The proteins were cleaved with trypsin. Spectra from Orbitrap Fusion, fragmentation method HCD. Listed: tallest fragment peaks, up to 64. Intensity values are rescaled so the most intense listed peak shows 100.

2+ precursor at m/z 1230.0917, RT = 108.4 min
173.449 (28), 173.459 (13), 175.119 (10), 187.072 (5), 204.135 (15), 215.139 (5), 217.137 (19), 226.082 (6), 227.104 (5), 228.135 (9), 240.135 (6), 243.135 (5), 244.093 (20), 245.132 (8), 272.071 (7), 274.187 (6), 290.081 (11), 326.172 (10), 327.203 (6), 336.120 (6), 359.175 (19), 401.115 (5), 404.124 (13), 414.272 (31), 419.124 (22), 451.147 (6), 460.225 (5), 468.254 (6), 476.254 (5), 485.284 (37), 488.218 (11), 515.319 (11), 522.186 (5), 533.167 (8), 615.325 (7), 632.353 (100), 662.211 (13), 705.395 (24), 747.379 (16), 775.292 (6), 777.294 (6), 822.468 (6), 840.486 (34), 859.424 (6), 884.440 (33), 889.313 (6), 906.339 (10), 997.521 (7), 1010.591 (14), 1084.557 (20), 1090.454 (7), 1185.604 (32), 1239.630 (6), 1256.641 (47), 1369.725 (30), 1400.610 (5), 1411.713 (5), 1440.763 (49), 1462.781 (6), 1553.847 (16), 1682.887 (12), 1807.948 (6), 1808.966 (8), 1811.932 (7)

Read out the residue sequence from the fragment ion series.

The precursor's neutral mass is 2458.169 Da, given m/z 1230.0917 and charge 2+.

y ions read from the C-terminal end; the starting point is water plus a proton (19.018):
y1 175.119: +156.101 = R
y2 274.187: +99.068 = V
y4 485.284: +211.097 = possibly N + P
y5 632.353: +147.069 = F
y6 747.379: +115.026 = D
y7 884.440: +137.061 = H
y8 997.521: +113.081 = L/I
y9 1084.557: +87.036 = S
y10 1185.604: +101.047 = T
y11 1256.641: +71.037 = A
y12 1369.725: +113.084 = L/I
y13 1440.763: +71.038 = A
y14 1553.847: +113.084 = L/I
y15 1682.887: +129.040 = E
y16 1811.932: +129.045 = E
Last y ion to MH+: 647.24 = an unread stretch

In the b series, reading runs from the N-terminus and begins at a proton (1.007):
b2 245.132: +244.125 = possibly F + P, or L/I + M
b3 359.175: +114.043 = N
b4 488.218: +129.043 = E
b6 777.294: +289.076 = possibly C(+57.02) + E
b7 906.339: +129.045 = E
b9 1090.454: +184.115 = possibly A + L/I

The complement of y 1811.932 lies 160.03 from b 488.218: C(+57.02)

These steps get as far as (244.125 Da)NEC(cam)EELALATSLHDF(211.097 Da)VR, leaving the gaps open. Each L may be isoleucine.

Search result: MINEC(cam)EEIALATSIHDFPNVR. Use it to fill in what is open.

The gap of 244.125 is MI, calculated 244.125.
The gap of 211.097 is PN, calculated 211.096.
Peptide mass: 2458.162 Da (calculated).

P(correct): 0.99
Peak labels: 632.353 (y5), 1440.763 (y13), 1256.641 (y11), 485.284 (y4), 884.440 (y7), 1185.604 (y10), 1369.725 (y12), 419.124 (int EC(cam)E), 244.093 (int NE), 1084.557 (y9), 217.137 (a2), 359.175 (b3), 747.379 (y6), 1553.847 (y14), 404.124 (int NEC(cam)), 1682.887 (y15), 488.218 (b4), 290.081 (int EC(cam)), 906.339 (b7), 175.119 (y1), 228.135 (int IN), 245.132 (b2), 533.167 (int NEC(cam)E), 1090.454 (b9), 272.071 (int EC(cam)-H2O), 997.521 (y8), 1811.932 (y16), 615.325 (y5-NH3), 274.187 (y2), 777.294 (b6), 889.313 (b7-NH3), 226.082 (int NE-H2O), 468.254 (y4-NH3), 243.135 (int EI), 401.115 (int EC(cam)E-H2O), 460.225 (a4), 215.139 (int EI-CO)